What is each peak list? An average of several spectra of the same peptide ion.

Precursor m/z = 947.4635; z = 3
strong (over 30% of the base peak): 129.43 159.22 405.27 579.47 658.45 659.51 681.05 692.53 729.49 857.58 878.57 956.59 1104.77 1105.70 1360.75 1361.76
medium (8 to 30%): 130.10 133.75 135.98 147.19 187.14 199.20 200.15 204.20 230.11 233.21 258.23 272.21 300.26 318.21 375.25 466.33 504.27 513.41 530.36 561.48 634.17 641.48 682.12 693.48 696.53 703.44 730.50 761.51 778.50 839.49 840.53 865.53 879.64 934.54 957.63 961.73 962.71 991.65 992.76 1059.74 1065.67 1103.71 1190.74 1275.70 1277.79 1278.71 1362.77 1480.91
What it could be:
- ALHSGIIWINC[Carbamidomethyl]SQPC[Carbamidomethyl]FVQAPWGGNK [confident]
Modifications: carbamidomethylation on C11 and carbamidomethylation on C15; Molecular formula: C128H190N36O34S2; Calculated monoisotopic mass: 2839.3687 Da; Explained intensity: 59%; Bonds covered: 15 of 24; Protein match: Aminoaldehyde dehydrogenase 2 (AMADH2, C6KEM4); Location: 442-466; Organism: Zea mays; Order taken from the database: A1-G5, C11-Q13, P14-C15, P20-W21, G23-N24
Ions assigned: 130.10 [y1-NH3], 147.19 [y1], 159.22 [Imm-W], 300.26 [y3-H2O], 318.21 [y3], 375.25 [y4], 466.33 [b5], 561.48 [y5 or b6-H2O], 579.47 [b6], 641.48 [y6-NH3], 658.45 [y6], 659.51 [y6 13C], 681.05 [y12²⁺], 692.53 [b7], 693.48 [b7 13C], 729.49 [y7], 730.50 [y7 13C], 839.49 [y8-H2O], 840.53 [y8-NH3], 857.58 [y8], 878.57 [b8], 879.64 [b8 13C], 956.59 [y9], 957.63 [y9 13C], 991.65 [b9], 1103.71 [y10], 1105.70 [b10], 1360.75 [y12], 1361.76 [y12 13C], 1480.91 [b13]

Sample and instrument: The sample is from Zea mays. Dissociation method: HCD. Fragments were measured at unit resolution, so match them within 0.5 m/z.